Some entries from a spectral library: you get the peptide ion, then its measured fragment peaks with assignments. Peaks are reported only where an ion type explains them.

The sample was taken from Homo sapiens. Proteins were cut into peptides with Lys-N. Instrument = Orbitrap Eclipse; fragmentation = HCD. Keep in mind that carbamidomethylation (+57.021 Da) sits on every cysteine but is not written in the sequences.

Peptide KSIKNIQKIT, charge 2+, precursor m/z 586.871
120.07  55 (y1),
216.13  55 (b2),
233.15  95 (y2),
242.19  63 (int IK),
329.22  136 (b3),
361.25  133 (y3),
370.24  51 (int IQK),
457.31  68 (b4),
462.29  138 (b8-NH3²⁺),
470.80  530 (b8²⁺),
518.34  326 (b9-H2O²⁺),
527.34  999 (b9²⁺),
553.34  82 (b5-H2O),
667.41  72 (b6-NH3),
684.43  151 (b6),
795.48  183 (b7-NH3),
812.50  574 (b7),
940.60  267 (b8),
1044.64  66 (y9)
How sure: 0.99

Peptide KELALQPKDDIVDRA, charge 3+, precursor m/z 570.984
240.13  154 (b2-H2O),
246.16  102 (y2),
314.17  83 (int ELA),
442.27  81 (b4),
466.24  84 (y8²⁺),
514.77  392 (y9²⁺),
555.35  83 (b5),
565.31  186 (prec-NH3³⁺),
573.33  194 (y5),
635.34  96 (y11²⁺),
670.86  157 (y12²⁺),
688.36  212 (y6),
718.88  86 (y13-NH3²⁺),
727.41  305 (y13²⁺),
782.93  83 (y14-H2O²⁺),
791.92  233 (y14²⁺),
803.39  415 (y7),
931.48  144 (y8),
1028.53  999 (y9)
How sure: 0.99